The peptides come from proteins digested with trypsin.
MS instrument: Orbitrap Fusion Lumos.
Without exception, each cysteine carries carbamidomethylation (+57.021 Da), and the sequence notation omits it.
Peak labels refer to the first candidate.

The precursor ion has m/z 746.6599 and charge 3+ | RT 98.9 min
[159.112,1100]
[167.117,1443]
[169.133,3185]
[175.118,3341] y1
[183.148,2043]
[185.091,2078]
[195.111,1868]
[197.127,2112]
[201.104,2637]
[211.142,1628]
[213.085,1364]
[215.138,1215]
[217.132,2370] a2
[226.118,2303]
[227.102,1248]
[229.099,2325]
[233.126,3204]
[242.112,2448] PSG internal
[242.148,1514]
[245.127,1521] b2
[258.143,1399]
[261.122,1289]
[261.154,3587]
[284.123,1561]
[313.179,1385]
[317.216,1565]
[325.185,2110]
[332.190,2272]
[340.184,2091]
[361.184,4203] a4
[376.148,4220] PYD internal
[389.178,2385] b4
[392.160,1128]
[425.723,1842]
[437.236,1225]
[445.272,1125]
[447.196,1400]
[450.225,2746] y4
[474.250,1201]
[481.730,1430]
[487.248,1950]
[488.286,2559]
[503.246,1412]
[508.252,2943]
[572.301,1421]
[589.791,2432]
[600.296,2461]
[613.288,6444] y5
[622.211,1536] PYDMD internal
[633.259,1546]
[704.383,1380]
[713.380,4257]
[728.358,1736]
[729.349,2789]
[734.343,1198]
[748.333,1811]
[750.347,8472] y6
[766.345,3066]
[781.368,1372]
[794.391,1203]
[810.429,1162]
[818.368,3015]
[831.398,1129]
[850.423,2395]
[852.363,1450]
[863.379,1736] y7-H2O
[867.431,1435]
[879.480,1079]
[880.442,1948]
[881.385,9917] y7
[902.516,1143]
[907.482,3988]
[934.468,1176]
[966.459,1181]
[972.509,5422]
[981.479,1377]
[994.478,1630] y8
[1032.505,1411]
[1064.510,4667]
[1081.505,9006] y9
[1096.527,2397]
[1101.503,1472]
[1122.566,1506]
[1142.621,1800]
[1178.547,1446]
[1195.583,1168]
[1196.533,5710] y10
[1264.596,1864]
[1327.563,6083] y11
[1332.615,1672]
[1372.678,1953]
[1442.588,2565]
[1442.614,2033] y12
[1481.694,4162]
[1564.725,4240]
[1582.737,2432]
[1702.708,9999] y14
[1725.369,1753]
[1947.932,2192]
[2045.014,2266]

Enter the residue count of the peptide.
19 amino acid residues.

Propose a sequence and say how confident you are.
FPSGFPYDMDSIMHYTSSR
Estimated confidence: firm

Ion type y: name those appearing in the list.
y1, y4, y5, y6, y7, y8, y9, y10, y11, y12 and y14.

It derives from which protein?
Metalloendopeptidase (g.8024, A0A1B6H1X1, Cuerna arida), residues 186 to 204 (other genes whose proteins hold it: 1).

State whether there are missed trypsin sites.
No missed sites.

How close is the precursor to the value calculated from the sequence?
The expected m/z is 746.6592, making the error +0.9 ppm.